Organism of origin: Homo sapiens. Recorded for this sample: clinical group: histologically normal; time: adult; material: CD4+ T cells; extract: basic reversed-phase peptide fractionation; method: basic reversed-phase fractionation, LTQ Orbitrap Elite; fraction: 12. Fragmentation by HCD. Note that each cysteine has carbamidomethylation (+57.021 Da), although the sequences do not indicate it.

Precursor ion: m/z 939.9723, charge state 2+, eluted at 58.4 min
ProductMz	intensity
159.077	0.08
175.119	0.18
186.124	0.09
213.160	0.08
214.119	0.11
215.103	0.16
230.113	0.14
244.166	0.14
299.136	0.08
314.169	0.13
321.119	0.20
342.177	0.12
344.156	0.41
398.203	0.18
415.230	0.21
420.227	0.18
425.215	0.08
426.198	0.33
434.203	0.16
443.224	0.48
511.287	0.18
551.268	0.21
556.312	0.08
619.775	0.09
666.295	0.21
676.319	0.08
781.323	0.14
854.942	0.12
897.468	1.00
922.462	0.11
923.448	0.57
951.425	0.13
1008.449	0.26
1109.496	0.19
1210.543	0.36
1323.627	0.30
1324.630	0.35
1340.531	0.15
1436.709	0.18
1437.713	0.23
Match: TGANVILTTGGIDDMCLK
Probability: 99%
Chemical formula: C78H135N21O28S2
Calculated mass: 1877.9227 Da
Precursor error: +3.9 ppm
Measured neutral mass: 1877.930 Da
Order not shown by the fragments: T1-G2, G11-I12, C16-K18
Assigned peaks: 420.23 is y3, 551.27 is y4, 666.30 is y5, 781.32 is y6, 951.43 is y8, 1008.45 is y9, 1109.50 is y10, 1210.54 is y11, 1323.63 is y12, 1436.71 is y13, 159.08 is b2, 230.11 is b3, 344.16 is b4, 443.22 is b5, 556.31 is b6, 425.22 is b5-H2O, 426.20 is b5-NH3, 415.23 is a5, 186.12 is int(NV-CO), 213.16 is int(VI), 214.12 is int(NV), 342.18 is int(GANV), 1324.63 is y12 iso1, 1437.71 is y13 iso1